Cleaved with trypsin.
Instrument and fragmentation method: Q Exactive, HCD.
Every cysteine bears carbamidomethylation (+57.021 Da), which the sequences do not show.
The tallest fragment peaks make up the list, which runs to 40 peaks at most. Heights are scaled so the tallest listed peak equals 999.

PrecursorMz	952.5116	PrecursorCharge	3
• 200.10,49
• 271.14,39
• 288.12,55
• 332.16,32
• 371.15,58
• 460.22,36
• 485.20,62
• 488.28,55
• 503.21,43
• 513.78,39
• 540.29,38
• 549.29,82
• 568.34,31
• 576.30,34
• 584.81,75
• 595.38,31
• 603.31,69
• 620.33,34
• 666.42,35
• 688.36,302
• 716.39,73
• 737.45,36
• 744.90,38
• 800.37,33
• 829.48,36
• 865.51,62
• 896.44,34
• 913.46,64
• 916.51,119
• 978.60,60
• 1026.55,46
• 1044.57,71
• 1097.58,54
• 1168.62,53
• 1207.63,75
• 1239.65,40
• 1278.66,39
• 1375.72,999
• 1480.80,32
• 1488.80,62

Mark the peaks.
y4 at 488.28, y5 at 603.31, y6 at 716.39, y7 at 829.48, y8 at 916.51, y9 at 1044.57, y10 at 1207.63, y11 at 1278.66, y12 at 1375.72, y12(2+) at 688.36, y13 at 1488.80, y13(2+) at 744.90, b3 at 288.12, b5 at 503.21, b8 at 800.37, b9 at 913.46, b10 at 1026.55, b11 at 1097.58, b12 at 1168.62, b13 at 1239.65, b15 at 1480.80, y9-H2O(2+) at 513.78, b4-H2O at 371.15, b5-H2O at 485.20, b9-NH3 at 896.44, internal AQ at 200.10, internal AAQ at 271.14, internal PAY at 332.16, internal PAYQ at 460.22, internal PSLILA at 595.38

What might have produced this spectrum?
DATTNPSLILAAAQIPAYQSLIDEALR 0.99

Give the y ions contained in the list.
y4, y5, y6, y7, y8, y9, y10, y11, y12 and y13.

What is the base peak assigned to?
It is y12 at m/z 1375.72: the last 12 residues (PAYQSLIDEALR), charge 1+.